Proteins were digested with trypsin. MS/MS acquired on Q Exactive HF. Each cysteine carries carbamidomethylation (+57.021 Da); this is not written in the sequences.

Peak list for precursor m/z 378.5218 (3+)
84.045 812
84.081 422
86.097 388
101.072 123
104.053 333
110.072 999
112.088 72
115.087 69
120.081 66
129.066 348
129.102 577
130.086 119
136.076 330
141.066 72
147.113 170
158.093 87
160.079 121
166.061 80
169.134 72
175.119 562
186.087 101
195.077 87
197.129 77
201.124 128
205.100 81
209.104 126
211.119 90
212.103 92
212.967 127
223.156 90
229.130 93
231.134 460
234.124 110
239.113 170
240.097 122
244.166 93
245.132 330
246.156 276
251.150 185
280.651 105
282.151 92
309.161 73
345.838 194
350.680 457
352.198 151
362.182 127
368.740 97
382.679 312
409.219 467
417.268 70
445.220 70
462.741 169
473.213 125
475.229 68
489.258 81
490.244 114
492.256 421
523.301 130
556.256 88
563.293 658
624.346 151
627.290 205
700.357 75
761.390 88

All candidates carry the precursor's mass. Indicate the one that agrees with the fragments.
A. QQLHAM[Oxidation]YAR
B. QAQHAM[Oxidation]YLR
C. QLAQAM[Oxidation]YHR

QQLHAM[Oxidation]YAR, labeled A.

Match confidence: 0.99
Assigned peaks:
y1: 175.119
y2: 246.156
y3: 409.219
y4: 556.256
y5: 627.290
y6++: 382.679
y1-NH3: 158.093
y4-CH4SO: 492.256
y5-CH4SO: 563.293
y6-CH4SO: 700.357
y6-CH4SO++: 350.680
b2-H2O: 239.113
b2-NH3: 240.097
b3-H2O: 352.198
b4-H2O: 489.258
b4-NH3: 490.244
b4-H2O++: 245.132
b5-H2O++: 280.651
a1: 101.072
a2: 229.130
HA internal: 209.104
LH-CO internal: 223.156
LH internal: 251.150
imm(Q-NH3): 84.045
imm(L/I): 86.097
imm(M): 104.053
imm(H): 110.072
imm(R-NH3): 112.088
imm(Y): 136.076